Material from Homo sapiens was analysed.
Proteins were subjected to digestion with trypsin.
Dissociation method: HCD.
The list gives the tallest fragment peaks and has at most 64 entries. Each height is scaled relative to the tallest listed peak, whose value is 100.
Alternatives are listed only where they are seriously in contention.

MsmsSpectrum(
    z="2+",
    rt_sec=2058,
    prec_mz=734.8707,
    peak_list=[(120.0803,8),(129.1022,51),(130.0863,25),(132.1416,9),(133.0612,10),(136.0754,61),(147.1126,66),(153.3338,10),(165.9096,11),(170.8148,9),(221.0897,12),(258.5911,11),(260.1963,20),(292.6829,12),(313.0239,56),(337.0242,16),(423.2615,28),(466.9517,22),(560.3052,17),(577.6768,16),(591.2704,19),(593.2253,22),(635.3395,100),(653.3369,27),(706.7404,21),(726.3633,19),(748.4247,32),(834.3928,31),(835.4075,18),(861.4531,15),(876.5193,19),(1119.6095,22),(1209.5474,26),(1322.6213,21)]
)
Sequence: YGENEKLPDYIK (confident, 99%)
Modified residues: none; Error: +1.6 ppm; Explained intensity: 69%; From protein: Serine/threonine-protein kinase PLK4 (PLK4, O00444); Position in protein: 938-949; Neutral mass: 1467.727 Da
What each peak is: 635.34: y5; 147.11: y1; 136.08: Y immonium; 129.10: y1-18; 748.42: y6; 834.39: b7; 423.26: y3; 653.34: y11^2; 1209.55: b10; 130.09: y1-17; 1119.61: y9; 593.23: b5; 1322.62: b11; 260.20: y2; 876.52: y7; 726.36: p-17^2; 560.31: y9^2; 221.09: b2